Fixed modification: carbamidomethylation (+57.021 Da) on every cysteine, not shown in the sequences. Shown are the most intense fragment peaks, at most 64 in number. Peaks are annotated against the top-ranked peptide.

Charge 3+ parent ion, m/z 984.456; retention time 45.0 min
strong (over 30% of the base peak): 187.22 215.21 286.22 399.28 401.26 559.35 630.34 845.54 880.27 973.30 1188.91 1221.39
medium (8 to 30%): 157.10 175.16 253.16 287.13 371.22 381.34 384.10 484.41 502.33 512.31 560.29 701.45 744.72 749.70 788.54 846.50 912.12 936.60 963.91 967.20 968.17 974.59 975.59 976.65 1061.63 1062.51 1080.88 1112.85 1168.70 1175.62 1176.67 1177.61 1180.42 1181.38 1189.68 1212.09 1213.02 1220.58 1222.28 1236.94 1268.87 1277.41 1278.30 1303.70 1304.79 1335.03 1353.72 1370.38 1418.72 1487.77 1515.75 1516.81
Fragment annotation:
175.16: y1 +R
401.26: y3 +PE
502.33: y4 +T
559.35: y5 +G
630.34: y6 +A
701.45: y7 +A
788.54: y8 +S
845.54: y9 +G
974.59: y10 +E
1061.63: y11 +S
1175.62: y12 +N
1303.70: y13 +Q
1418.72: y14 +D
912.12: y17++ +KEM[Oxidation]
1112.85: y21++
1220.58: y23++ +SE
1277.41: y24++ +L
215.21: b2 +TL
286.22: b3 +A
399.28: b4 +L
512.31: b5 +L
157.10: y1-H2O
381.34: b4-H2O
880.27: b16-H2O++
187.22: a2
484.41: a5 or y4-H2O
560.29: y5 isotope
846.50: y9 isotope
1062.51: y11 isotope
1176.67: y12 isotope
1304.79: y13 isotope
Plausible peptides:
- TLALLSENGTEKEM[Oxidation]DQNSEGSAAGTPER: near certain, 99%
Monoisotopic mass: 2950.3462 Da
Matched intensity: 59%
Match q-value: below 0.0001
Protein match: Uncharacterized protein (TGME49_278720, S8G199)
Location: 409-436
Species: Toxoplasma gondii

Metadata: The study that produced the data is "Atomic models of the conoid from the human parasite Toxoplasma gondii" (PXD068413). The sample was taken from Toxoplasma gondii. Digestion: trypsin. Data were collected on Orbitrap Eclipse. Fragments were measured at unit resolution, so match them within 0.5 m/z.